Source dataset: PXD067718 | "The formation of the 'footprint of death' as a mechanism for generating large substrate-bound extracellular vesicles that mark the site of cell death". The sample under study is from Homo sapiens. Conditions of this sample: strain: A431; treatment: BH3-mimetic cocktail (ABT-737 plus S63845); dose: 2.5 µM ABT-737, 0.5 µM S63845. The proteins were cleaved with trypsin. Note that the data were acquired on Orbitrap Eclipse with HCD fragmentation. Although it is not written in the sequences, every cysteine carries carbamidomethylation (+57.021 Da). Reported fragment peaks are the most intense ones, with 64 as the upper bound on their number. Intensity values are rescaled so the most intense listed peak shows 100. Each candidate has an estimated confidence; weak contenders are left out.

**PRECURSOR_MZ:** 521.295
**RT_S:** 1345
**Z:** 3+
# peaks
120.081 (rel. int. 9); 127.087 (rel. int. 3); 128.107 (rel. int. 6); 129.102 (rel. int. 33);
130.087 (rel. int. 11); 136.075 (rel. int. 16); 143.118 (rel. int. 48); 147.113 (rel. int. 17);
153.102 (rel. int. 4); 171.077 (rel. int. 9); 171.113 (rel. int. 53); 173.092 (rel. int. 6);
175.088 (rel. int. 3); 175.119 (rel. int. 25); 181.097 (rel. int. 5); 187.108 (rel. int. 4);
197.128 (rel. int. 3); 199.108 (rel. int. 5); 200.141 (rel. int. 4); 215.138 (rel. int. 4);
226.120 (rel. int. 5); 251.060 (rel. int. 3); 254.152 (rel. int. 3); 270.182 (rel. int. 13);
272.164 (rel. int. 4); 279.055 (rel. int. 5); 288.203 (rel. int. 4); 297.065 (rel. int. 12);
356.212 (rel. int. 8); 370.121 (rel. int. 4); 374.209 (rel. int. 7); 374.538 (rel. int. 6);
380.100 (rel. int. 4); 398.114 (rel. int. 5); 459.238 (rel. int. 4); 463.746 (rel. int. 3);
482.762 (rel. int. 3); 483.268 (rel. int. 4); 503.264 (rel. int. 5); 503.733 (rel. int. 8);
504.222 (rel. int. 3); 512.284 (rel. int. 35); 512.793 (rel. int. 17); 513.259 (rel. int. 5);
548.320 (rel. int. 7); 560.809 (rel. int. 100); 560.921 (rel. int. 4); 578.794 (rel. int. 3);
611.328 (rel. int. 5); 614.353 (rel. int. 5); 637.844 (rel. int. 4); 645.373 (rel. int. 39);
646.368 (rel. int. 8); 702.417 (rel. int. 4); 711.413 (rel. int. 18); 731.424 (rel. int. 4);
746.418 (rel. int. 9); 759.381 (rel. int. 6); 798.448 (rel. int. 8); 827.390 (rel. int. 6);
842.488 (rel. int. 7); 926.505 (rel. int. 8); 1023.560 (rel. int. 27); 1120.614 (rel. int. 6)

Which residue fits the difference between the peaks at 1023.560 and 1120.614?
The observed gap, 97.054, agrees with the residue mass of proline (P), 97.053.

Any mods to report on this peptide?
The answer is no.

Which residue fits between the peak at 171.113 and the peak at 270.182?
The gap equals 99.069 and corresponds to valine (V), which has a residue mass of 99.068.

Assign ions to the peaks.
| m/z | ion |
|---|---|
| 175.119 | y1 |
| 711.413 | y6 |
| 356.212 | y6^2 |
| 798.448 | y7 |
| 926.505 | y9 |
| 1023.560 | y10 |
| 512.284 | y10^2 |
| 1120.614 | y11 |
| 560.809 | y11^2 |
| 611.328 | y12^2 |
| 171.113 | b2 |
| 270.182 | b3 |
| 637.844 | y13-H2O^2 |
| 153.102 | b2-H2O |
| 746.418 | b9-H2O |
| 143.118 | a2 |
| 173.092 | internal AT |
| 181.097 | internal TP-H2O |
| 197.128 | internal PV |
| 199.108 | internal TP |
| 226.120 | internal PGA |

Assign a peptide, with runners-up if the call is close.
* AVVATPPGASPPVKDR [99%]

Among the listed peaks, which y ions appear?
y1, y6, y7, y9, y10, y11 and y12.

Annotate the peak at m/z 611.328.
The signal at m/z 611.328 corresponds to y12^2, namely the last 12 residues (TPPGASPPVKDR), charge 2+.

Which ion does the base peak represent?
The peak at m/z 560.809 comes from y11^2, that is, the last 11 residues (PPGASPPVKDR), charge 2+.

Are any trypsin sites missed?
No cut occurred after K14, so the count is 1.